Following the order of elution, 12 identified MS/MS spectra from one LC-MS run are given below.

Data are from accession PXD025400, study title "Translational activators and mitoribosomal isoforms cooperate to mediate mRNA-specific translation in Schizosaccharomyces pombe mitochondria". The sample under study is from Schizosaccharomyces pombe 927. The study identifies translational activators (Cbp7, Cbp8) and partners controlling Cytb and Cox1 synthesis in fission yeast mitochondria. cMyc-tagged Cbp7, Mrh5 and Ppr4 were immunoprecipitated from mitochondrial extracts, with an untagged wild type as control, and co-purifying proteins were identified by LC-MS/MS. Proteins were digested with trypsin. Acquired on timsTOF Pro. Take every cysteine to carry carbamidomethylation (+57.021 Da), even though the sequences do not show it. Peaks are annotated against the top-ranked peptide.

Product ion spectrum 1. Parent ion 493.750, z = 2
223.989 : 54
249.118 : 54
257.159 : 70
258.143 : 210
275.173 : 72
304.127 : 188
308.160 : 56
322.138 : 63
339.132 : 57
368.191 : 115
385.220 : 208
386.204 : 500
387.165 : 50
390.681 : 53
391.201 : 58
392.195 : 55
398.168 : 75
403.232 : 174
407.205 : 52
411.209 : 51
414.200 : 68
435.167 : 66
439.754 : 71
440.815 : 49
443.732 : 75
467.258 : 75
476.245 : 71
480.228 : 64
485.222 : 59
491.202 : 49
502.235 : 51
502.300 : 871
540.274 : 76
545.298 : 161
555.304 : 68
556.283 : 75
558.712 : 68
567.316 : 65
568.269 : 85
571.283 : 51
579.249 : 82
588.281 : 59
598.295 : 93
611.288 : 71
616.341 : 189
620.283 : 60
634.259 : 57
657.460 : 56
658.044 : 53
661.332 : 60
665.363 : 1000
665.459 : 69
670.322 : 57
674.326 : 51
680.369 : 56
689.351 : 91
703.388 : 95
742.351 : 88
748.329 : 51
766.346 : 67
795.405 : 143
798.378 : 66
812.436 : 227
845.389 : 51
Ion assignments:
y2 275.173
y3 403.232
y4 502.300
y5 665.363
y6 812.436
b3 322.138
y2-17 258.143
y3-18 385.220
y3-17 386.204
y6-17 795.405
b3-18 304.127
internal YVQ 391.201
Call: SSFYVQQK
ID confidence: secure
Next best: none
Formula: C45H67N11O14 | Bond coverage: 5 of 7 | Source protein: Meiotically up-regulated gene 99 protein, mitochondrial (mug99, Q9P6M7) | Observed mass: 985.485 Da

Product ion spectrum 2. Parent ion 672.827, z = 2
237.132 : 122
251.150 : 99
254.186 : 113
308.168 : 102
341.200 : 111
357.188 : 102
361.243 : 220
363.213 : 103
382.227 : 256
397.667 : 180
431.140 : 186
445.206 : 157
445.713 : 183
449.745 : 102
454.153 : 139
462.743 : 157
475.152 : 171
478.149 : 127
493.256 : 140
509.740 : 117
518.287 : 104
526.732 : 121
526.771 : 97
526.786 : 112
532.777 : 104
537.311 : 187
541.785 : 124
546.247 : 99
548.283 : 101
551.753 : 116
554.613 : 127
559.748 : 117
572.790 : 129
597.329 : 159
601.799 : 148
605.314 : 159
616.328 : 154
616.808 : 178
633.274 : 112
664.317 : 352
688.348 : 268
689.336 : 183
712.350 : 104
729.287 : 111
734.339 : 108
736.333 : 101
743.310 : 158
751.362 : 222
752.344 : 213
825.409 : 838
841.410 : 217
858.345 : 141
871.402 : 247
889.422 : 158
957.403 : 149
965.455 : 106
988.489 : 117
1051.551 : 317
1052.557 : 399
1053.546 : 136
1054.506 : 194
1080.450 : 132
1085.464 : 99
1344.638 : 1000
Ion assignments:
y3 361.243
y5 605.314
y6 752.344
y7 889.422
y7^2+ 445.206
y8 988.489
b9 1085.464
y6-64 688.348
y6-18 734.339
y7-64 825.409
y7-18 871.402
precursor-17^2+ 664.317
precursor 1344.638
Call: NLEVHM[+15.9949]EDTLK
ID confidence: secure
Next best: none
Formula: C56H93N15O21S | Bond coverage: 6 of 10 | Source protein: Protein lsd90 (lsd90, A9ZLL8) | Observed mass: 1343.639 Da

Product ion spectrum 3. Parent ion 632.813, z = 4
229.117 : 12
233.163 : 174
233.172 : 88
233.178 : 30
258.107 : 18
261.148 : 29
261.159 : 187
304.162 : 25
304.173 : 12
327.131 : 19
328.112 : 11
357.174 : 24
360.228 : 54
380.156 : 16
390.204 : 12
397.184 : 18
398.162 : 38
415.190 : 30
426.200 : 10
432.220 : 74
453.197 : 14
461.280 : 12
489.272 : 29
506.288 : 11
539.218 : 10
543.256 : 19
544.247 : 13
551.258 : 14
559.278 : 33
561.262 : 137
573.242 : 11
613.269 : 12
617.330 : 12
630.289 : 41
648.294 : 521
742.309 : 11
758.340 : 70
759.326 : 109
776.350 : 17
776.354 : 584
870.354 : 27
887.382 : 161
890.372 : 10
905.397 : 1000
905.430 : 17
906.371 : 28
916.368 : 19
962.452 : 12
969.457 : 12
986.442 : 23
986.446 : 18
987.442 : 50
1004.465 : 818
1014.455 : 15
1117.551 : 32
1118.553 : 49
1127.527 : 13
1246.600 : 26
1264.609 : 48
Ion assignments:
y2 304.162
y3 432.220
y4 561.262
y5 648.294
y6 776.354
y7 905.397
y7^2+ 453.197
y8 1004.465
y9 1117.551
y9^2+ 559.278
y10 1264.609
y3-17 415.190
y4-18 543.256
y5-18 630.289
y6-18 758.340
y6-17 759.326
y7-18 887.382
y8-18 986.446
y8-17 987.442
y10-18 1246.600
internal VE 229.117
internal FL-28 233.163
internal QE 258.107
internal FL 261.159
internal FLV 360.228
internal FLVE 489.272
Call: [-17.0265]-QIAQQEAERARFLVEQSEQER
ID confidence: probable
Next best: none
Formula: C106H170N34O38 | Bond coverage: 9 of 20 | Source protein: Prohibitin-1 (phb1, Q9P7H3) | Observed mass: 2527.223 Da

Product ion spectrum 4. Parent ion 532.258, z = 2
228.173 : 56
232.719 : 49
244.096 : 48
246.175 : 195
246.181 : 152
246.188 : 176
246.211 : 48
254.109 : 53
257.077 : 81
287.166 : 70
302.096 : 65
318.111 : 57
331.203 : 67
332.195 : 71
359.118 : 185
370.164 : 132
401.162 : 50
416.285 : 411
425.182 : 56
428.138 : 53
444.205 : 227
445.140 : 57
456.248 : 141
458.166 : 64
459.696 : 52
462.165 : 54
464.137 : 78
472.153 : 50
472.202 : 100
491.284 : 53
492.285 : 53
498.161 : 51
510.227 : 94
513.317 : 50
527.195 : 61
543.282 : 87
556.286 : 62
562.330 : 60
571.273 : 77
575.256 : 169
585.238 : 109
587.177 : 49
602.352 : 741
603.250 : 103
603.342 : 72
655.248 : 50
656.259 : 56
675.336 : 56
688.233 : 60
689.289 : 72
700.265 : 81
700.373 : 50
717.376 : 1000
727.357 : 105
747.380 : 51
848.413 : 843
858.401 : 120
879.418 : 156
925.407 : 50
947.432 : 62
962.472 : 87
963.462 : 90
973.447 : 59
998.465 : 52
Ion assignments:
y2 246.181
y4 416.285
y6 602.352
y7 717.376
y8 848.413
y9 962.472
b4 462.165
b4-17 445.140
b7-17 688.233
internal DAD 302.096
internal MDA 318.111
internal DADG 359.118
Call: TNMDADGLVK
ID confidence: secure
Next best: none
Formula: C43H74N12O17S | Bond coverage: 6 of 9 | Source protein: Dihydrolipoyl dehydrogenase, mitochondrial (dld1, O00087) | Observed mass: 1062.501 Da

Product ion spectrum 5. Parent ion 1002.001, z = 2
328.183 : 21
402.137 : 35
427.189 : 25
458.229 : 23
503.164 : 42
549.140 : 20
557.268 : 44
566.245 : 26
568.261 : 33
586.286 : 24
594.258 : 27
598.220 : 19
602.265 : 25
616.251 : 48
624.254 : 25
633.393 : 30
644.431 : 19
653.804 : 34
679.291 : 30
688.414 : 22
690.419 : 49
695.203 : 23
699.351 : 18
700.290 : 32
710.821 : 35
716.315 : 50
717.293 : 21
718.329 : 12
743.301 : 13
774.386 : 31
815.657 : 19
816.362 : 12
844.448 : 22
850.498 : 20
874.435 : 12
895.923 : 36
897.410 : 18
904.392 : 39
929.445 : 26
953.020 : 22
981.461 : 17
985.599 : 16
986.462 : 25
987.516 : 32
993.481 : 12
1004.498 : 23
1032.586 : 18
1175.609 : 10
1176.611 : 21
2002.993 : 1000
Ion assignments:
y6 688.414
y9 987.516
y11 1175.609
y16^2+ 895.923
b3 328.183
b8 929.445
b5-18 568.261
precursor-17^2+ 993.481
precursor 2002.993
Call: IVDEEEITSPSDGSLQKR
ID confidence: probable
Next best: none
Formula: C83H139N23O34 | Bond coverage: 6 of 17 | Source protein: Protein transport protein sec20 (sec20, O42852) | Observed mass: 2001.987 Da

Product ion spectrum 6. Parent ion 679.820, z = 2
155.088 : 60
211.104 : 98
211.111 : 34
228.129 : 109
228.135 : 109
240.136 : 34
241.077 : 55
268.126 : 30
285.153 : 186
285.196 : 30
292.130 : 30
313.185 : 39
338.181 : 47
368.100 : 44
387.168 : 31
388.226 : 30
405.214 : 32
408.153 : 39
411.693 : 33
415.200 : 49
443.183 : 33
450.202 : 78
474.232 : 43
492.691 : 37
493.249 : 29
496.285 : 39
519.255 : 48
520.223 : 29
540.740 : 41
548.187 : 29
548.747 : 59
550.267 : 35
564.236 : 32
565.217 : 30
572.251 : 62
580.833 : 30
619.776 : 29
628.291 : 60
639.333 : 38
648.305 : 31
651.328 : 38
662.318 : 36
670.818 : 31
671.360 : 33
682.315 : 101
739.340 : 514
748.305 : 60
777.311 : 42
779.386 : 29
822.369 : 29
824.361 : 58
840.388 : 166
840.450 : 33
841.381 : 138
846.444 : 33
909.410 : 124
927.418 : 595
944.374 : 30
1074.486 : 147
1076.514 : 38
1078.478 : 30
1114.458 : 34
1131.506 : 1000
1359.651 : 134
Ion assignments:
y2 338.181
y5 682.315
y6 739.340
y7 840.388
y8 927.418
y9 1074.486
y10 1131.506
b2 228.135
b3 285.153
b5 519.255
y3-17 450.202
y4-17 564.236
y7-18 822.369
y7-18^2+ 411.693
y8-18 909.410
b2-17 211.111
b3-17 268.126
b4-17 415.200
precursor-18^2+ 670.818
internal GFS 292.130
internal IGFS 405.214
Call: NIGFSTGTNEYR
ID confidence: secure
Next best: none
Formula: C58H87N17O21 | Bond coverage: 7 of 11 | Source protein: Putative inorganic phosphate transporter C8E4.01c (SPBC8E4.01c, O42885) | Observed mass: 1357.625 Da

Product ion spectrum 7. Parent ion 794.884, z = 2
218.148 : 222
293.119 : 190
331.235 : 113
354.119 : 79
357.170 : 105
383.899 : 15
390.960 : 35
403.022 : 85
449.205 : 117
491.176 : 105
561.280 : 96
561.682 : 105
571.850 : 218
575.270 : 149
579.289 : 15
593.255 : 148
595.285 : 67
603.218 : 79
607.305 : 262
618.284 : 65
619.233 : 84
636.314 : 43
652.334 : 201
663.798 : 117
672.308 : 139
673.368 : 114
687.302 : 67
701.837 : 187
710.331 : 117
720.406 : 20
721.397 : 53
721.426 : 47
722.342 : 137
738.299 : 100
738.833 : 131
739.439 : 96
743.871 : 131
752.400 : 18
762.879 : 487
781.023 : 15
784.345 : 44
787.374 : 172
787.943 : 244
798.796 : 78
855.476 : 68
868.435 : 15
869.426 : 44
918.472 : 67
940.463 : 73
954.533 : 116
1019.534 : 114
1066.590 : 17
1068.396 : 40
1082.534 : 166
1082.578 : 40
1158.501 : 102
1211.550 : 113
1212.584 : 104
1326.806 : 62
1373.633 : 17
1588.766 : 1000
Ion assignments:
y2 218.148
y3 331.235
y6 720.406
y11 1373.633
b5 607.305
b6 722.342
precursor 1588.766
Call: SKYEVDM[+15.9949]LM[+15.9949]EIAK
ID confidence: probable
Next best: none
Formula: C68H113N15O24S2 | Bond coverage: 6 of 12 | Source protein: Dehydrodolichyl diphosphate synthase complex subunit SPAC4D7.04c (SPAC4D7.04c, O14171) | Observed mass: 1587.753 Da

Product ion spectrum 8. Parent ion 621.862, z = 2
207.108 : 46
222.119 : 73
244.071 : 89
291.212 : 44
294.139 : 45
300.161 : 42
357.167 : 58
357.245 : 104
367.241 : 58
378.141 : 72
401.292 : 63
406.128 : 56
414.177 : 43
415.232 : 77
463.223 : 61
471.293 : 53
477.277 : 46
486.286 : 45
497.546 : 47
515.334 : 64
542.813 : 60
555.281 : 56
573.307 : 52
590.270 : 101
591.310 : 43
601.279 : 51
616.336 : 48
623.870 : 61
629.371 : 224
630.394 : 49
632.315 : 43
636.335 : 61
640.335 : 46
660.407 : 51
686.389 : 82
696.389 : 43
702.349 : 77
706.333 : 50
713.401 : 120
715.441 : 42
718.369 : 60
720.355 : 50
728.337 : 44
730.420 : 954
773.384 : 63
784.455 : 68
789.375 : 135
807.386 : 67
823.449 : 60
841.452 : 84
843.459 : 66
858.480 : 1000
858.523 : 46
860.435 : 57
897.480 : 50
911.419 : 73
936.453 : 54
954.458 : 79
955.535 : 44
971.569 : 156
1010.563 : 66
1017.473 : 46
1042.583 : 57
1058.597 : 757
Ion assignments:
y3 401.292
y4 515.334
y5 629.371
y6 730.420
y7 858.480
y8 971.569
y8^2+ 486.286
y9 1058.597
b9 955.535
y6-17 713.401
y7-17 841.452
y8-18^2+ 477.277
b4-18 367.241
Call: AISLQTNNLIR
ID confidence: secure
Next best: none
Formula: C53H95N17O17 | Bond coverage: 8 of 10 | Source protein: Probable sulfate permease C320.05 (SPCC320.05, O59782) | Observed mass: 1241.709 Da

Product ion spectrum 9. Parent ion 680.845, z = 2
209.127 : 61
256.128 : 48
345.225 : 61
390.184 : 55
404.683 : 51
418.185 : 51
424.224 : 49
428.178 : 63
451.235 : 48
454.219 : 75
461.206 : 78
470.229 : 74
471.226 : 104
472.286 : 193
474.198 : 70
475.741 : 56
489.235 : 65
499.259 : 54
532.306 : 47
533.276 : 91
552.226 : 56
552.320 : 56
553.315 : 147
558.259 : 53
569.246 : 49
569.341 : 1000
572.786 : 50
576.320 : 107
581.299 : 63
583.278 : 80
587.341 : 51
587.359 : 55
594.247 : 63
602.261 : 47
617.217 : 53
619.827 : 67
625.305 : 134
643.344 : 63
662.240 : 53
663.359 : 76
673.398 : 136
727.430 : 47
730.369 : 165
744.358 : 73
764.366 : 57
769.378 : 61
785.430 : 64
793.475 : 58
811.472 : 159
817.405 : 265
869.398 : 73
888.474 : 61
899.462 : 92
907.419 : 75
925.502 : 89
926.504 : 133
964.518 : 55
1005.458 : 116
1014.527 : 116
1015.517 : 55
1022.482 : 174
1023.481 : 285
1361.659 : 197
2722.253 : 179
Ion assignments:
y4 472.286
y5 569.341
y7 811.472
y8 925.502
y5-17 552.320
b6-17 662.240
Call: SNSFNELPPLSR
ID confidence: probable
Next best: none
Formula: C59H93N17O20 | Bond coverage: 4 of 11 | Source protein: Uncharacterized transporter C18H10.16 (SPBC18H10.16, O60146) | Observed mass: 1359.675 Da

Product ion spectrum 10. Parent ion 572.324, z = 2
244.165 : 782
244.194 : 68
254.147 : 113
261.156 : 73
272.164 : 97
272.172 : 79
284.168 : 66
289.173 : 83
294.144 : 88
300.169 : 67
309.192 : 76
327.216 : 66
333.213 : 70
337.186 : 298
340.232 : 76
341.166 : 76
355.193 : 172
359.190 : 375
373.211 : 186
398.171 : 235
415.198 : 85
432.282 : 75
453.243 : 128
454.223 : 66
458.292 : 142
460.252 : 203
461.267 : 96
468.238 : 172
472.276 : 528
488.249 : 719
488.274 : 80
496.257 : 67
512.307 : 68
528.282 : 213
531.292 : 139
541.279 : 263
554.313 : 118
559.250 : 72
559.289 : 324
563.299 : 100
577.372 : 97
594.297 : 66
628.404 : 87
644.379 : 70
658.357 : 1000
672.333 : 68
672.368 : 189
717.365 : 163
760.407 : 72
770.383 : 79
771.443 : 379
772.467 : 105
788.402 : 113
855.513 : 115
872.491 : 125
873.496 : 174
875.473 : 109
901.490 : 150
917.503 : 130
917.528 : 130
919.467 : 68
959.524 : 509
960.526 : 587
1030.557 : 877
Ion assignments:
y2 244.165
y3 359.190
y4 472.276
y5 658.357
y6 771.443
y7 872.491
y8 959.524
y9 1030.557
b3 272.164
b4 373.211
b6 672.368
b3-18 254.147
b4-18 355.193
a6 644.379
internal LW 300.169
internal WID 415.198
internal STLW 488.249
internal LWID 528.282
y8 13C 960.526
Call: IASTLWIDPK
ID confidence: secure
Next best: none
Formula: C54H86N12O15 | Bond coverage: 8 of 9 | Source protein: Small ribosomal subunit protein uS3m (var1, P21547) | Observed mass: 1142.633 Da

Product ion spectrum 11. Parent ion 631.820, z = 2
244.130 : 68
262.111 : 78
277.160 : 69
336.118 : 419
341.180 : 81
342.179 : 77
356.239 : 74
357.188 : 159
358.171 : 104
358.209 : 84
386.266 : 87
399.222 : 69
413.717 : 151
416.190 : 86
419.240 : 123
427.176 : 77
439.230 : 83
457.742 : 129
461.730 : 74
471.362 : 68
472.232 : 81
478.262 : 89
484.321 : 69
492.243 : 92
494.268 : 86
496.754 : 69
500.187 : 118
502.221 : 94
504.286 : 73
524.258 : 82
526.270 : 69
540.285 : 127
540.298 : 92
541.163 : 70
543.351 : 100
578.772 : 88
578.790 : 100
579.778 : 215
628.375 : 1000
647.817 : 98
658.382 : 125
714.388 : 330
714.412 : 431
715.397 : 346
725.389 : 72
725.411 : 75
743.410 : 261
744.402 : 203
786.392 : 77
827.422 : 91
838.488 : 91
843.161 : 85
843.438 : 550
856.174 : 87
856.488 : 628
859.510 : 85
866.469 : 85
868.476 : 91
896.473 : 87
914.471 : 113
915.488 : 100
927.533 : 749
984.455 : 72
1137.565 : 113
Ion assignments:
y4 484.321
y6 628.375
y7 743.410
y8 856.488
y9 927.533
b3 336.118
y7-18 725.389
y8-18 838.488
b5-18 502.221
internal GSV 244.130
Call: DGYALDGSVLPR
ID confidence: probable
Next best: none
Formula: C55H87N15O19 | Bond coverage: 5 of 11 | Source protein: Putative agmatinase 1 (SPAC11D3.09, Q10088) | Observed mass: 1261.625 Da

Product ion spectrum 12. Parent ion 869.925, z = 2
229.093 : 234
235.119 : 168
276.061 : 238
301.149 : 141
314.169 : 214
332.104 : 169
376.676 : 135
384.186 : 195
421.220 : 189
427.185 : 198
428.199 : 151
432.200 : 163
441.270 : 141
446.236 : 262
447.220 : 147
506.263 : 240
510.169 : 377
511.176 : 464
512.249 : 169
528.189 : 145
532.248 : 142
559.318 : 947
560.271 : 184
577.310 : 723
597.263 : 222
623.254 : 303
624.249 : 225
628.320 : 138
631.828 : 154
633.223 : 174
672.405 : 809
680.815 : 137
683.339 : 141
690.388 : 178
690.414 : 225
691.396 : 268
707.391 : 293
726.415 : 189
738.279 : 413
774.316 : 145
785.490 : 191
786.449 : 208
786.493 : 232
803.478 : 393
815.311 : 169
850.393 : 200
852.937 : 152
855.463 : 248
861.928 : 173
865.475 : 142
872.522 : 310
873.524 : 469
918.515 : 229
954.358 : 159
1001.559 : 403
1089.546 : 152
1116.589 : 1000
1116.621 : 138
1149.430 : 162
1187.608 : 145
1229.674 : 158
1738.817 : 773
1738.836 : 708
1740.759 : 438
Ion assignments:
y4 446.236
y5 559.318
y6 672.405
y7 785.490
y8 872.522
y9 1001.559
y10 1116.589
y11 1229.674
b4 510.169
b5 623.254
b6 738.279
b8 954.358
precursor 1738.836
Call: YACDIDESIILNNAK
ID confidence: secure
Next best: none
Formula: C74H119N19O27S | Bond coverage: 8 of 14 | Source protein: Alpha-galactosidase mel1 (mel1, Q9URZ0) | Observed mass: 1737.835 Da